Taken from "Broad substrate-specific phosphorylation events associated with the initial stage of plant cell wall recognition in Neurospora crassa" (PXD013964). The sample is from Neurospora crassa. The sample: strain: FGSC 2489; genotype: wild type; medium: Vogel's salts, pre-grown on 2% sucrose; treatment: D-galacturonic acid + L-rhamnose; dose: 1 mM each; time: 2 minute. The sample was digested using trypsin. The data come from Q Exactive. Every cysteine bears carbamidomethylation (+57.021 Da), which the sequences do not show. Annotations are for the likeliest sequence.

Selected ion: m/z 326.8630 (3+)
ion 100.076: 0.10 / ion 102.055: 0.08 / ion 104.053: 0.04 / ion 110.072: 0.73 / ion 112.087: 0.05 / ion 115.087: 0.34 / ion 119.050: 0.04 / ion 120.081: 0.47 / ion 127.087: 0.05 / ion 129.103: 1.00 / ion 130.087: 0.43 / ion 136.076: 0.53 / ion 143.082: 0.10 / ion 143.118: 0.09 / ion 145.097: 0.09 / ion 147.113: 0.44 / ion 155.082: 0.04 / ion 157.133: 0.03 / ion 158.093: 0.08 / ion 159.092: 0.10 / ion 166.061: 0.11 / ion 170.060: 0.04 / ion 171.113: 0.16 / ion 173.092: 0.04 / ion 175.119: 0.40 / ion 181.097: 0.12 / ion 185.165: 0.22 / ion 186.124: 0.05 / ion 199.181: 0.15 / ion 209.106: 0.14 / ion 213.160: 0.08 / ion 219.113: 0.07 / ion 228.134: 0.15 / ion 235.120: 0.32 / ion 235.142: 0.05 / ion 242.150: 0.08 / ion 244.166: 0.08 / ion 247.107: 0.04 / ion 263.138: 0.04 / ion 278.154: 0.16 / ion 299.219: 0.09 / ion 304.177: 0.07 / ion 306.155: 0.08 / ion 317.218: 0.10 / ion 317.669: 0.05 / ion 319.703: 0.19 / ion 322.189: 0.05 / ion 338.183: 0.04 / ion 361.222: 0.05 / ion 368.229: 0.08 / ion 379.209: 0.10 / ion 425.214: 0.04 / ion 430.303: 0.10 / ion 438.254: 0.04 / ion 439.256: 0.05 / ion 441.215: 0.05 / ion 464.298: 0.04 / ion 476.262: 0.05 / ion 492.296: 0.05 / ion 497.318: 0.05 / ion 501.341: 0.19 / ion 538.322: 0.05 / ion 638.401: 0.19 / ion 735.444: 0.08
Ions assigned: 129.10: y1-H2O+; 110.07: H immonium; 147.11: y1+; 130.09: y1-NH3+; 115.09: a2+; 501.34: y5+; 319.70: y6++; 638.40: y6+; 430.30: y4+; 317.22: y3+; 379.21: int(HAIG); 143.08: b2+; 368.23: y7++; 242.15: int(AIG); 735.44: y7+; 306.16: int(PHA); 476.26: int(PHAIG); 322.19: int(HAI)
Assignment: AATPHAIGLK (very strong, 99%)
Modified residues: none; Theoretical neutral mass: 977.5658 Da; Matched intensity: 47%; Protein match: Extracellular serine carboxypeptidase (scp, V5IQ13); Precursor neutral mass: 977.567 Da